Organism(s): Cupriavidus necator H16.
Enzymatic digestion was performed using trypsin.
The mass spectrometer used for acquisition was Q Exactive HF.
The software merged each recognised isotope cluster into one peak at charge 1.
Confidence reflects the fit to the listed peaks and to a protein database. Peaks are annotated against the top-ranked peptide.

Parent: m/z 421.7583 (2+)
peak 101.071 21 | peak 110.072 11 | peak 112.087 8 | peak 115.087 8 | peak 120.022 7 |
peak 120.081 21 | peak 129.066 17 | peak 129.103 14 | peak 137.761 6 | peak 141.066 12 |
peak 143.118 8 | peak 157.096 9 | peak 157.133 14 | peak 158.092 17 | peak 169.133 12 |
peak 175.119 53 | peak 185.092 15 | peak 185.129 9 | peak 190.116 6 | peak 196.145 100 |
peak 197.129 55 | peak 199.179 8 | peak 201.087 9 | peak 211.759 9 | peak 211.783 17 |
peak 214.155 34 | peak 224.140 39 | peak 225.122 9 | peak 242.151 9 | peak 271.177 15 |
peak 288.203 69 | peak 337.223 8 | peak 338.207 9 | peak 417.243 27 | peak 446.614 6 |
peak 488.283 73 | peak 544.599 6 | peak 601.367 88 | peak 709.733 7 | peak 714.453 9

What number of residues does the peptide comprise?
A total of 7 residues.

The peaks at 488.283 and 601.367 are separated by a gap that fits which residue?
The match is leucine or isoleucine (L/I): gap 113.084, residue mass 113.084.

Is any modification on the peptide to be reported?
No, there is none to report.

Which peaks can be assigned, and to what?
175.119 -> y(1) +R | 288.203 -> y(2) +L | 417.243 -> y(3) +E | 488.283 -> y(4) +A | 601.367 -> y(5) +L | 714.453 -> y(6) +L | 242.151 -> b(2) +QL | 158.092 -> y(1)-NH3 | 271.177 -> y(2)-NH3 | 224.140 -> b(2)-H2O | 225.122 -> b(2)-NH3 | 337.223 -> b(3)-H2O | 338.207 -> b(3)-NH3 | 101.071 -> a(1) | 214.155 -> a(2) | 157.133 -> LA-CO internal | 185.129 -> LA internal | 201.087 -> AE internal | 112.087 -> imm R-NH3

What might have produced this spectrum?
1. QLLAELR (99%)

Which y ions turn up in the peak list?
y1, y2, y3, y4, y5 and y6.

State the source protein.
DNA-binding protein (kfrA1, Q7WXL9), residues 324 to 330; the same sequence is also encoded elsewhere (other genes: 1).